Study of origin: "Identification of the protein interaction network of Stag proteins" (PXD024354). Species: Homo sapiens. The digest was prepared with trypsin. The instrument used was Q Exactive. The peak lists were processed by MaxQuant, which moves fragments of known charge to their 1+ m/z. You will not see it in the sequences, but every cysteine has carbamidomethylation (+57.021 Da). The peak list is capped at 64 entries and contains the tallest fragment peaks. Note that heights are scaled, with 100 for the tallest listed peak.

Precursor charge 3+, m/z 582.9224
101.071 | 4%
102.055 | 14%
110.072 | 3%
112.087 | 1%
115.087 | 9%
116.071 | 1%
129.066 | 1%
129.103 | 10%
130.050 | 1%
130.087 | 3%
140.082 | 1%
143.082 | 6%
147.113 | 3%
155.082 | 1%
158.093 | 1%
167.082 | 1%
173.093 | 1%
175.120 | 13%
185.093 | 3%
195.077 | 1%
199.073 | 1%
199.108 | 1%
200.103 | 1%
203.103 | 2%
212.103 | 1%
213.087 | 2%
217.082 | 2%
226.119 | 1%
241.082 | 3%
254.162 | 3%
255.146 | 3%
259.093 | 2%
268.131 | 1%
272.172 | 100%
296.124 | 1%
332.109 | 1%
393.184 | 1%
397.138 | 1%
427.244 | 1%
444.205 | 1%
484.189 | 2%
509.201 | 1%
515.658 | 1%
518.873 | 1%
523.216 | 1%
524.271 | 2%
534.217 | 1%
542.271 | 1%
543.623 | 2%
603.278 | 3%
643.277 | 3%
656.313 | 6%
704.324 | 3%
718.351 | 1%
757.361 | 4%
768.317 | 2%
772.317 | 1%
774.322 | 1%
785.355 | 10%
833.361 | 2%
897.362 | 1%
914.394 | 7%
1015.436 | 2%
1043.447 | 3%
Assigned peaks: y1 175.120, y2 272.172, y5 603.278, y6 704.324, y7 833.361, b2 143.082, b4 427.244, b5 542.271, b6 656.313, b7 785.355, b7(2+) 393.184, b8 914.394, b9 1043.447, y1-NH3 158.093, y2-H2O 254.162, y2-NH3 255.146, b8-NH3 897.362, a2 115.087, a7 757.361, internal DP-CO 185.093, internal TD-H2O 199.073, internal AQ 200.103, internal TT 203.103, internal DP 213.087, internal TD 217.082, internal EE-H2O 241.082, internal EE 259.093, internal TDD 332.109, Q immonium 101.071, E immonium 102.055, R-NH3 immonium 112.087
Assignment: AAQRDNEEETTDDPR 0.99
PTMs: none
Monoisotopic mass: 1745.7452 Da
Mass error: +0.1 ppm
Share of listed intensity explained: 79%
From protein: Cell division cycle 5-like protein (CDC5L, Q99459)
Species: Homo sapiens